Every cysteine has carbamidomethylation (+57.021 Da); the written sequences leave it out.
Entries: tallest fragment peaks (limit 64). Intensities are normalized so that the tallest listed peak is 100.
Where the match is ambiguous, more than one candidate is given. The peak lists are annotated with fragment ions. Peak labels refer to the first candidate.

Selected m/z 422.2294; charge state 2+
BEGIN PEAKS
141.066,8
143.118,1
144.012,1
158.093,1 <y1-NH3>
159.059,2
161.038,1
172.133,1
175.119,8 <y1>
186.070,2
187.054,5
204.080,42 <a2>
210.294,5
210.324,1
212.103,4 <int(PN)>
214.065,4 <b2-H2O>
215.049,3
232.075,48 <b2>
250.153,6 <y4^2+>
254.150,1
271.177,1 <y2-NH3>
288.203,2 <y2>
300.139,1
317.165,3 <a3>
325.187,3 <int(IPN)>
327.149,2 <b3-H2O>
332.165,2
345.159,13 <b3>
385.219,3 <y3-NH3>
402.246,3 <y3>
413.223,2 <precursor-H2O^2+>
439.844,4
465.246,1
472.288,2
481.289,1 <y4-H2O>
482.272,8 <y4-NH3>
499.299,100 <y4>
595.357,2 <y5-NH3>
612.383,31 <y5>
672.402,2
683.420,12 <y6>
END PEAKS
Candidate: CAIPNLR
Match probability: 99%
Alternative assignments: n/a
Modifications: only the fixed ones; Calculated mass: 842.4433 Da; Explained intensity: 88%; Cleavages seen: 6 of 6; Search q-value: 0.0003; Protein's organism: Mus musculus; Peptide ends: one end was not made by the enzyme; Order not fixed by the main ion series: none

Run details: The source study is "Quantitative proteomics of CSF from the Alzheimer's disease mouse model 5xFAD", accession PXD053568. The sample analysed here came from Mus musculus. Experimental condition: material: cerebrospinal fluid. Proteins were subjected to digestion with trypsin. Fragment spectra were generated by HCD and measured on Q Exactive HF.